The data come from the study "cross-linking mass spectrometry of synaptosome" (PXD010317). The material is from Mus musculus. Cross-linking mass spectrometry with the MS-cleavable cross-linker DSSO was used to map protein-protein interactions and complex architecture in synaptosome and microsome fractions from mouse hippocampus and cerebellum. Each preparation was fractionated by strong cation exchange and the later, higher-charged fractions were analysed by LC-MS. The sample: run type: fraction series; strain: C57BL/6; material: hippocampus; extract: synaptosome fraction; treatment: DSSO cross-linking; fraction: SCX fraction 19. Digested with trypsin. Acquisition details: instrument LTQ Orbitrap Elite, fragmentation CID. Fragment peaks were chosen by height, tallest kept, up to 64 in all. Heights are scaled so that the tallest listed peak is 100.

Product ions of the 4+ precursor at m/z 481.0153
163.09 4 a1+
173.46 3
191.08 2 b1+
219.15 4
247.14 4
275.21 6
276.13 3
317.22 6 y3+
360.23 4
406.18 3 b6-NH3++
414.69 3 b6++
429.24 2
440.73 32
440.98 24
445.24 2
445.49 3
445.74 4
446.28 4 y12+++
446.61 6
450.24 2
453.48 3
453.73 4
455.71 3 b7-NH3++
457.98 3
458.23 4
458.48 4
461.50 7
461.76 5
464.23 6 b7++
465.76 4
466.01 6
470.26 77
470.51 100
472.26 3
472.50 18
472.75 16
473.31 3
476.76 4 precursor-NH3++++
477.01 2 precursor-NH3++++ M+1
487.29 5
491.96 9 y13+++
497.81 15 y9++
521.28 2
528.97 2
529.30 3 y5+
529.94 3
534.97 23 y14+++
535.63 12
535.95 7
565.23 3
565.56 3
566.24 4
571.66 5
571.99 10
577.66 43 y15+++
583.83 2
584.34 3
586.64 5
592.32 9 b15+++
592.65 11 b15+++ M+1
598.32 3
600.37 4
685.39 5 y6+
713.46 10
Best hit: [Carbamyl]-FQEHSRVPVIRPDVAK
How sure: weak, 60%